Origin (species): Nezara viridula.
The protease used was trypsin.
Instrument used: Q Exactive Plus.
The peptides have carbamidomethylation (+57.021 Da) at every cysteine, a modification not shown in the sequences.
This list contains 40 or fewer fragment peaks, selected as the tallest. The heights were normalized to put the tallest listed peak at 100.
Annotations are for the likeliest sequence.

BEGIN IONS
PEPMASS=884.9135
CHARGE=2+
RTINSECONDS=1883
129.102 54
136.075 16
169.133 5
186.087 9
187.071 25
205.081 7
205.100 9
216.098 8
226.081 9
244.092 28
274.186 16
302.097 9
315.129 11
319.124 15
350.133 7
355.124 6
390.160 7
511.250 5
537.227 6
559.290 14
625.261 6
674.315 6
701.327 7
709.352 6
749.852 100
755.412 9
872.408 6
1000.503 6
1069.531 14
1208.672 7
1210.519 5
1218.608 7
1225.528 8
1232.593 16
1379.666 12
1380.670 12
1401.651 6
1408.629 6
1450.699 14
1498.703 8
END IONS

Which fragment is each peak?
- 205.081: y2
- 319.124: y3
- 390.160: y4
- 537.227: y5
- 1210.519: y12
- 1408.629: y14
- 559.290: b5
- 755.412: b7
- 1069.531: b11
- 1232.593: b12
- 1379.666: b13
- 1450.699: b14
- 187.071: y2-H2O
- 302.097: y3-NH3
- 205.100: a2
- 186.087: int(GAG)
- 315.129: int(ANE)
- 350.133: int(GEY)
- 511.250: int(PVGAGE)
- 136.075: imm. Y
- 1380.670: b13 isotope

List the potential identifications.
1) TMKPTPVGAGEYFANEG [0.99]

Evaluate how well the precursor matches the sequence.
Using the theoretical m/z of 884.9142, one obtains an error of -0.8 ppm.

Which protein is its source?
thioredoxin-dependent peroxiredoxin (NEZAVI_LOCUS12625, A0A9P0HLF2), residues 180 to 196.

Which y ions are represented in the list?
y2, y3, y4, y5, y12 and y14.